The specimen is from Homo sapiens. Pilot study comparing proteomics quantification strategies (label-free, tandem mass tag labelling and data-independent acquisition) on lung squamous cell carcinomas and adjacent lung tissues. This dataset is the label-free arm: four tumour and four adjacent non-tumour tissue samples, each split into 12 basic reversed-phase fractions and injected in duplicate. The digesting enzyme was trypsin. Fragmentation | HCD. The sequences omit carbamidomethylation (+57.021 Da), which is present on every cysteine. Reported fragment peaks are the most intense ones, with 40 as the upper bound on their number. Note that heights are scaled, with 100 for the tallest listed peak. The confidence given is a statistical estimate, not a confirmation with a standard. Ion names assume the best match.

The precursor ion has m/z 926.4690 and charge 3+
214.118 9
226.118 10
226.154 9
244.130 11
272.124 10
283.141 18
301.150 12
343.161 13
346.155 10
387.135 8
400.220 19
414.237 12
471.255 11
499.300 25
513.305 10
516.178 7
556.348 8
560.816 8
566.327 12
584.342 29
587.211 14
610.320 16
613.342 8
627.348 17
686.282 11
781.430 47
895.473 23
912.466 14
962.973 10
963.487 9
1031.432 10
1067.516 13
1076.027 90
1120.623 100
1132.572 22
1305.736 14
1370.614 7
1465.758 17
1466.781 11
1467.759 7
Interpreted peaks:
499.300 → y4
613.342 → y5
781.430 → y7
895.473 → y8
1120.623 → y10
560.816 → y10(2+)
1305.736 → y12
1465.758 → y13
962.973 → y17(2+)
1076.027 → y19(2+)
1132.572 → y20(2+)
214.118 → b2
627.348 → b6
1067.516 → y19-NH3(2+)
610.320 → b6-NH3
226.154 → int KP
244.130 → int DK
272.124 → int VGD
283.141 → int NPA
301.150 → int GDK
346.155 → int CGK
387.135 → int PEC
400.220 → int VGDK
414.237 → int GDKL
516.178 → int PECE
587.211 → int PECEA
686.282 → int PECEAV
Best candidate: [Carbamyl]-AVGDKLPECEAVCGKPKNPANPVQR
Posterior probability: 0.90
Formula: C116H193N37O38S2
Calculated monoisotopic mass: 2776.3749 Da
Error: +3.7 ppm